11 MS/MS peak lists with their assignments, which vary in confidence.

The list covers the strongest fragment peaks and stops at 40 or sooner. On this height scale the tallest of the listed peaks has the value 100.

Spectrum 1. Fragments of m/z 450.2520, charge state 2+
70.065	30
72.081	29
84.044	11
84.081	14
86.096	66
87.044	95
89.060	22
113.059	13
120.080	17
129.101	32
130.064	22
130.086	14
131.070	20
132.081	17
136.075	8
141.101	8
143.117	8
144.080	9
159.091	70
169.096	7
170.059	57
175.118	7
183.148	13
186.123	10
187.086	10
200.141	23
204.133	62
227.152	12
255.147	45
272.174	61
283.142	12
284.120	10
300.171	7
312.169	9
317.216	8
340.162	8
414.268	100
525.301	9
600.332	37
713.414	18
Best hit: unidentified

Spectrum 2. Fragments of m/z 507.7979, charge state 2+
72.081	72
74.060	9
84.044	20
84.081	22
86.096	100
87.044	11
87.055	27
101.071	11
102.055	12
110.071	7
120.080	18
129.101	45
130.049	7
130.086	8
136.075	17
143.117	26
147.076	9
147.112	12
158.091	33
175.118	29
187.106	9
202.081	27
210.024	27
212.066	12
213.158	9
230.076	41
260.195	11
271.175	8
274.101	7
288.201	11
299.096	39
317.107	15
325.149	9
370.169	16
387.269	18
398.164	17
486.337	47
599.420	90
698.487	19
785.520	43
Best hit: [Carbamidomethyl]-GDSVIVVLR, 70%
Identified fragments:
72.081	72 (immonium V)
74.060	9 (?)
84.044	20 (?)
84.081	22 (?)
86.096	100 (immonium L/I)
87.044	11 (?)
87.055	27 (a1)
101.071	11 (?)
102.055	12 (?)
110.071	7 (?)
120.080	18 (?)
129.101	45 (?)
130.049	7 (?)
130.086	8 (?)
136.075	17 (?)
143.117	26 (?)
147.076	9 (?)
147.112	12 (?)
158.091	33 (y1-NH3)
175.118	29 (y1)
187.106	9 (internal SV)
202.081	27 (a2)
210.024	27 (?)
212.066	12 (b2-H2O)
213.158	9 (internal VI)
230.076	41 (b2)
260.195	11 (?)
271.175	8 (y2-NH3)
274.101	7 (?)
288.201	11 (y2)
299.096	39 (b3-H2O)
317.107	15 (b3)
325.149	9 (?)
370.169	16 (?)
387.269	18 (y3)
398.164	17 (b4-H2O)
486.337	47 (y4)
599.420	90 (y5)
698.487	19 (y6)
785.520	43 (y7)

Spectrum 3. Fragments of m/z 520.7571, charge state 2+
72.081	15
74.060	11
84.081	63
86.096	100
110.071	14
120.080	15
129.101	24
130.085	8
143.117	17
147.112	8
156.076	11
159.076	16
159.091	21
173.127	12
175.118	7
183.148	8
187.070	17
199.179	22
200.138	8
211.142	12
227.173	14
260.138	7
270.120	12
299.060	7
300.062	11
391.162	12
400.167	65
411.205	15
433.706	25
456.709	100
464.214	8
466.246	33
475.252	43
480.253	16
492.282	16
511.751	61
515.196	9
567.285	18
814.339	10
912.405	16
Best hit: ILALDC[Carbamidomethyl]GLK with a calcium ion in place of two protons (+37.947 Da); the site is not settled, 35%
Identified fragments:
72.081	15 (?)
74.060	11 (?)
84.081	63 (immonium K-NH3)
86.096	100 (immonium L/I)
110.071	14 (?)
120.080	15 (?)
129.101	24 (y1-H2O)
130.085	8 (y1-NH3)
143.117	17 (?)
147.112	8 (y1)
156.076	11 (?)
159.076	16 (?)
159.091	21 (?)
173.127	12 (?)
175.118	7 (?)
183.148	8 (?)
187.070	17 (?)
199.179	22 (a2)
200.138	8 (?)
211.142	12 (?)
227.173	14 (b2)
260.138	7 (?)
270.120	12 (?)
299.060	7 (?)
300.062	11 (?)
391.162	12 (?)
400.167	65 (?)
411.205	15 (?)
433.706	25 (?)
456.709	100 (?)
464.214	8 (y8(2+))
466.246	33 (?)
475.252	43 (?)
480.253	16 (?)
492.282	16 (?)
511.751	61 (precursor-H2O(2+))
515.196	9 (?)
567.285	18 (?)
814.339	10 (y7)
912.405	16 (?)

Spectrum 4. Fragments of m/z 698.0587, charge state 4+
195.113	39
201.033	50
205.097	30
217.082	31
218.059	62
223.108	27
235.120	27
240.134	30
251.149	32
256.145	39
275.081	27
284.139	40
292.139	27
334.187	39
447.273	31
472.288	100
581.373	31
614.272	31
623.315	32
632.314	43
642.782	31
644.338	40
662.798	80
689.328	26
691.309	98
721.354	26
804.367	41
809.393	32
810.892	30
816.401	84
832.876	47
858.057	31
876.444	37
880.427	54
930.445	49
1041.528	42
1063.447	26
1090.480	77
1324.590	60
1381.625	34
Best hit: GC[Carbamidomethyl]PVH[Carbamidomethyl]LVDSC[Carbamidomethyl]PWPHC[Carbamidomethyl]NPSC[Carbamidomethyl]PTVR, 20%; else [Carbamidomethyl]-GC[Carbamidomethyl]PVHLVDSC[Carbamidomethyl]PWPHC[Carbamidomethyl]NPSC[Carbamidomethyl]PTVR, 5%
Identified fragments for the first candidate:
195.113	39 (?)
201.033	50 (?)
205.097	30 (?)
217.082	31 (?)
218.059	62 (b2)
223.108	27 (?)
235.120	27 (internal PH)
240.134	30 (?)
251.149	32 (?)
256.145	39 (internal PW-CO)
275.081	27 (internal C[Carbamidomethyl]N)
284.139	40 (internal PW)
292.139	27 (?)
334.187	39 (?)
447.273	31 (?)
472.288	100 (y4)
581.373	31 (?)
614.272	31 (y10(2+))
623.315	32 (?)
632.314	43 (y5)
642.782	31 (?)
644.338	40 (?)
662.798	80 (y11(2+))
689.328	26 (?)
691.309	98 (?)
721.354	26 (b6)
804.367	41 (y13(2+))
809.393	32 (?)
810.892	30 (?)
816.401	84 (y7)
832.876	47 (?)
858.057	31 (y21(3+))
876.444	37 (?)
880.427	54 (?)
930.445	49 (y8)
1041.528	42 (?)
1063.447	26 (?)
1090.480	77 (y9)
1324.590	60 (y11)
1381.625	34 (?)

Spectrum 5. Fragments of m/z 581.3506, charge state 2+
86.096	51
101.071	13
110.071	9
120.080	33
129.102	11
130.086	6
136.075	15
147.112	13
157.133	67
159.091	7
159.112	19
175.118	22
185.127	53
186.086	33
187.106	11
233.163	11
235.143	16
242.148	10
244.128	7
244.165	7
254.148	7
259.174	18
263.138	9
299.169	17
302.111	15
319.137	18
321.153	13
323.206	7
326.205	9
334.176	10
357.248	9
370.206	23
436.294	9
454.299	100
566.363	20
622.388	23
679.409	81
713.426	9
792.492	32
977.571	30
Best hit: ALGQIGPAPPLK, 99%
Monoisotopic mass: 1160.6917 Da | Precursor mass error: -4.4 ppm | Source protein: Multifunctional protein CAD (CAD, P27708)
Identified fragments:
86.096	51 (immonium L/I)
101.071	13 (immonium Q)
110.071	9 (?)
120.080	33 (?)
129.102	11 (y1-H2O)
130.086	6 (y1-NH3)
136.075	15 (?)
147.112	13 (y1)
157.133	67 (a2)
159.091	7 (?)
159.112	19 (?)
175.118	22 (?)
185.127	53 (b2)
186.086	33 (internal GQ)
187.106	11 (?)
233.163	11 (?)
235.143	16 (?)
242.148	10 (b3)
244.128	7 (?)
244.165	7 (?)
254.148	7 (?)
259.174	18 (?)
263.138	9 (?)
299.169	17 (internal LGQ)
302.111	15 (?)
319.137	18 (?)
321.153	13 (?)
323.206	7 (?)
326.205	9 (?)
334.176	10 (?)
357.248	9 (y3)
370.206	23 (b4)
436.294	9 (?)
454.299	100 (y4)
566.363	20 (?)
622.388	23 (y6)
679.409	81 (y7)
713.426	9 (?)
792.492	32 (y8)
977.571	30 (y10)

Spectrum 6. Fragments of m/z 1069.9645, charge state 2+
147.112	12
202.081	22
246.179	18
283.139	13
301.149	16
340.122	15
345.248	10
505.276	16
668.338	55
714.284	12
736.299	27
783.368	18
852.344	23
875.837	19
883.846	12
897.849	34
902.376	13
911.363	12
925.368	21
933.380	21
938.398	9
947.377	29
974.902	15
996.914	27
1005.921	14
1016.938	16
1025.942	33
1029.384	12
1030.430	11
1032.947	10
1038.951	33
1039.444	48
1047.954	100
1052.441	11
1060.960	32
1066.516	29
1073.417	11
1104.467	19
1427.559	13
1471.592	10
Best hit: NSVTGGTAAFEPSVDYC[Carbamidomethyl]VVK + a calcium ion in place of two protons (+37.947 Da) (site open), 40%
Identified fragments:
147.112	12 (y1)
202.081	22 (b2)
246.179	18 (y2)
283.139	13 (b3-H2O)
301.149	16 (b3)
340.122	15 (?)
345.248	10 (y3)
505.276	16 (y4)
668.338	55 (y5)
714.284	12 (?)
736.299	27 (?)
783.368	18 (y6)
852.344	23 (?)
875.837	19 (?)
883.846	12 (?)
897.849	34 (?)
902.376	13 (?)
911.363	12 (?)
925.368	21 (?)
933.380	21 (?)
938.398	9 (?)
947.377	29 (?)
974.902	15 (?)
996.914	27 (?)
1005.921	14 (?)
1016.938	16 (?)
1025.942	33 (?)
1029.384	12 (?)
1030.430	11 (?)
1032.947	10 (?)
1038.951	33 (?)
1039.444	48 (?)
1047.954	100 (?)
1052.441	11 (?)
1060.960	32 (precursor-H2O(2+))
1066.516	29 (y9)
1073.417	11 (b11)
1104.467	19 (?)
1427.559	13 (?)
1471.592	10 (b15)

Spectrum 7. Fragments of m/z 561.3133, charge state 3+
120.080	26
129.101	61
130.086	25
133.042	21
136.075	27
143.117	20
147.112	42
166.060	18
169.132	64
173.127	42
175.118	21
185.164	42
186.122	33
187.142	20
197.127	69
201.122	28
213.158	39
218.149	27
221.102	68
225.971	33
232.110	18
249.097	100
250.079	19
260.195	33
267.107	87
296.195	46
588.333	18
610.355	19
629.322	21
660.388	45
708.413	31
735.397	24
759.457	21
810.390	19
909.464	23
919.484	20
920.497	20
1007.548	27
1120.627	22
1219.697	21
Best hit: EHPVVISK[Carbamidomethyl]FIQEAK, 75%
Identified fragments:
120.080	26 (immonium F)
129.101	61 (y1-H2O)
130.086	25 (y1-NH3)
133.042	21 (?)
136.075	27 (?)
143.117	20 (?)
147.112	42 (y1)
166.060	18 (?)
169.132	64 (?)
173.127	42 (?)
175.118	21 (?)
185.164	42 (?)
186.122	33 (?)
187.142	20 (?)
197.127	69 (?)
201.122	28 (y2-NH3)
213.158	39 (?)
218.149	27 (y2)
221.102	68 (?)
225.971	33 (?)
232.110	18 (?)
249.097	100 (b2-H2O)
250.079	19 (?)
260.195	33 (?)
267.107	87 (b2)
296.195	46 (internal PVV)
588.333	18 (y5)
610.355	19 (y10(2+))
629.322	21 (?)
660.388	45 (?)
708.413	31 (y12(2+))
735.397	24 (y6)
759.457	21 (?)
810.390	19 (?)
909.464	23 (?)
919.484	20 (?)
920.497	20 (?)
1007.548	27 (y8)
1120.627	22 (y9)
1219.697	21 (y10)

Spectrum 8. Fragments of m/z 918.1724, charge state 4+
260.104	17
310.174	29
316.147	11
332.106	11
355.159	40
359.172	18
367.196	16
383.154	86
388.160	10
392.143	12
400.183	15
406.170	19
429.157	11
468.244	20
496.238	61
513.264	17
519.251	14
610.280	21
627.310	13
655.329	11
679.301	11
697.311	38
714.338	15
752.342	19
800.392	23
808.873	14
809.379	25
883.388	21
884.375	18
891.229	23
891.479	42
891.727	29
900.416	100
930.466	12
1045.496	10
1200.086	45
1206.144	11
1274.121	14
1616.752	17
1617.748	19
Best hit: SIDDTSNFDEFPESDILKPTVATSNH[Carbamidomethyl]PETDYK, 40%
Identified fragments:
260.104	17 (?)
310.174	29 (y2)
316.147	11 (b3)
332.106	11 (?)
355.159	40 (?)
359.172	18 (?)
367.196	16 (?)
383.154	86 (?)
388.160	10 (?)
392.143	12 (?)
400.183	15 (?)
406.170	19 (?)
429.157	11 (?)
468.244	20 (?)
496.238	61 (?)
513.264	17 (?)
519.251	14 (?)
610.280	21 (?)
627.310	13 (?)
655.329	11 (?)
679.301	11 (?)
697.311	38 (?)
714.338	15 (?)
752.342	19 (y6)
800.392	23 (y21(3+))
808.873	14 (y14(2+))
809.379	25 (y14(2+) iso1)
883.388	21 (?)
884.375	18 (?)
891.229	23 (?)
891.479	42 (?)
891.727	29 (?)
900.416	100 (?)
930.466	12 (?)
1045.496	10 (?)
1200.086	45 (y21(2+))
1206.144	11 (?)
1274.121	14 (?)
1616.752	17 (y14)
1617.748	19 (y14 iso1)

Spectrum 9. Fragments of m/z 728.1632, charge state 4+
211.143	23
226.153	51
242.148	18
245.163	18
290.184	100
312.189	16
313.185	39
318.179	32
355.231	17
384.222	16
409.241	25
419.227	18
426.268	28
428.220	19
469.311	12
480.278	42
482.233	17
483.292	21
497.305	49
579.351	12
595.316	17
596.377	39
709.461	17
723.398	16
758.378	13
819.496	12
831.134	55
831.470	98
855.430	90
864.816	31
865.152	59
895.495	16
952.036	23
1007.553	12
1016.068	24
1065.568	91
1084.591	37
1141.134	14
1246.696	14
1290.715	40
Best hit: [Carbamidomethyl]-IFTPLLHQIELEKPKPIPYIYGSR, 65%
Identified fragments:
211.143	23 (internal PL)
226.153	51 (internal KP)
242.148	18 (internal QI)
245.163	18 (?)
290.184	100 (a2)
312.189	16 (internal TPL)
313.185	39 (?)
318.179	32 (b2)
355.231	17 (?)
384.222	16 (?)
409.241	25 (?)
419.227	18 (b3)
426.268	28 (?)
428.220	19 (y7(2+))
469.311	12 (?)
480.278	42 (?)
482.233	17 (y4)
483.292	21 (internal EKPK)
497.305	49 (?)
579.351	12 (?)
595.316	17 (y5)
596.377	39 (?)
709.461	17 (?)
723.398	16 (y18(3+))
758.378	13 (y6)
819.496	12 (?)
831.134	55 (y21(3+))
831.470	98 (y21(3+) iso1)
855.430	90 (y7)
864.816	31 (y22(3+))
865.152	59 (y22(3+) iso1)
895.495	16 (y15(2+))
952.036	23 (y16(2+))
1007.553	12 (b8)
1016.068	24 (y17(2+))
1065.568	91 (y9)
1084.591	37 (y18(2+))
1141.134	14 (y19(2+))
1246.696	14 (?)
1290.715	40 (y11)

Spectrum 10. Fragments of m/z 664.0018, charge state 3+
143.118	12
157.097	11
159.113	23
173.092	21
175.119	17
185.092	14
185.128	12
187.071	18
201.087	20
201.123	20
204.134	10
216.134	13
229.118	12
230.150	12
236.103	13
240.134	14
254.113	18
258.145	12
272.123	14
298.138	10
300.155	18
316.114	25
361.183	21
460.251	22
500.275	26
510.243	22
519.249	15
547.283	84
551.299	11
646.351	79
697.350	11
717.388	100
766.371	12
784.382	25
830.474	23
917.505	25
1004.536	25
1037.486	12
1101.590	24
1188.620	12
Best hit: LEGELEELKAQMASAGQGK selected as M+1, 20%; else [Carbamidomethyl]-GLKASEWVQQVSGLMDGK, 15%
Identified fragments for the first candidate:
143.118	12 (?)
157.097	11 (?)
159.113	23 (?)
173.092	21 (?)
175.119	17 (?)
185.092	14 (?)
185.128	12 (?)
187.071	18 (?)
201.087	20 (?)
201.123	20 (?)
204.134	10 (y2)
216.134	13 (?)
229.118	12 (?)
230.150	12 (?)
236.103	13 (?)
240.134	14 (?)
254.113	18 (?)
258.145	12 (?)
272.123	14 (?)
298.138	10 (?)
300.155	18 (b3)
316.114	25 (?)
361.183	21 (?)
460.251	22 (y5)
500.275	26 (?)
510.243	22 (?)
519.249	15 (?)
547.283	84 (y6)
551.299	11 (?)
646.351	79 (?)
697.350	11 (?)
717.388	100 (?)
766.371	12 (?)
784.382	25 (?)
830.474	23 (?)
917.505	25 (?)
1004.536	25 (?)
1037.486	12 (?)
1101.590	24 (?)
1188.620	12 (?)

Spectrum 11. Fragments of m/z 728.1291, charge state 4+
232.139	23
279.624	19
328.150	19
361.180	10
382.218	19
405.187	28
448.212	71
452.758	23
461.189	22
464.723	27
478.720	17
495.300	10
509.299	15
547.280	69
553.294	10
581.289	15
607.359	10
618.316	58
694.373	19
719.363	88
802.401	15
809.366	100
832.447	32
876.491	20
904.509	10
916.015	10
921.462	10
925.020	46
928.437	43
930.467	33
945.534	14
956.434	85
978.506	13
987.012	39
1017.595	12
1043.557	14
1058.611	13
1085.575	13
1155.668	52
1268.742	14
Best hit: unassigned

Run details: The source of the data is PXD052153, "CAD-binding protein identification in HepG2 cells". The sample originates from Homo sapiens. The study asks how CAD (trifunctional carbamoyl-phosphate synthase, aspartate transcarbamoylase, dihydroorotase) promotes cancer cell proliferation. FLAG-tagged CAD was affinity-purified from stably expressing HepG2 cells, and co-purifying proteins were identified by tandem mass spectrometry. Sample conditions: strain: HepG2; material: cell lysate; genotype: stable expression of FLAG-tagged CAD; treatment: pull-down with bait FLAG-CAD; extract: anti-FLAG M2 affinity purification, on-bead tryptic digest. The sample was digested using trypsin. Note that the data were acquired on Q Exactive with HCD fragmentation.